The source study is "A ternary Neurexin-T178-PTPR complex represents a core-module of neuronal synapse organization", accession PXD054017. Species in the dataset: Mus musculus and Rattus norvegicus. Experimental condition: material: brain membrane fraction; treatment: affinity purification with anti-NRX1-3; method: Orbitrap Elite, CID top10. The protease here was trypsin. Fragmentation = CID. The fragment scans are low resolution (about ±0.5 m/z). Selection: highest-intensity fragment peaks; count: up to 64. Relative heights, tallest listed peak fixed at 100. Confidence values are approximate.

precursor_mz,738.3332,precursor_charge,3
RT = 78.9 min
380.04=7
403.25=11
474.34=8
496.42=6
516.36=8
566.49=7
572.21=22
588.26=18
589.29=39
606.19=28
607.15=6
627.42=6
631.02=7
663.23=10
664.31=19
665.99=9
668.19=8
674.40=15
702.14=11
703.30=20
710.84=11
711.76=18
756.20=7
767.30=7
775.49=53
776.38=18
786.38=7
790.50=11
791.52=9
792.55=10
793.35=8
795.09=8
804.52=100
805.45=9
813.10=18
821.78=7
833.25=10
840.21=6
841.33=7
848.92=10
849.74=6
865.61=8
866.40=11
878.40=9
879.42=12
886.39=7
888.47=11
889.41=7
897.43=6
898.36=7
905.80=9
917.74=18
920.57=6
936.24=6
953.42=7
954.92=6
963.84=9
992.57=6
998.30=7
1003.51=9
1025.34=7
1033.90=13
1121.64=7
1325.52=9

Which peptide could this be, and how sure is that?
* YDTPEPYSEQDLWDWLR [0.99]

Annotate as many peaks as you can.
380.04 [b3], 474.34 [y3], 566.49 [y8 2+], 572.21 [y4-NH3], 588.26 [b5-H2O], 589.29 [y4], 606.19 [b5], 607.15 [b5 M+1], 631.02 [y9 2+], 663.23 [b11 2+], 674.40 [y10 2+], 703.30 [b6], 710.84 [b12-H2O 2+], 775.49 [y5], 776.38 [y5 M+1], 804.52 [y12 2+], 813.10 [b13 2+], 866.40 [b7], 888.47 [y6], 889.41 [y6 M+1], 917.74 [y14 2+], 953.42 [b8], 963.84 [b15 2+], 1003.51 [y7], 1325.52 [b11]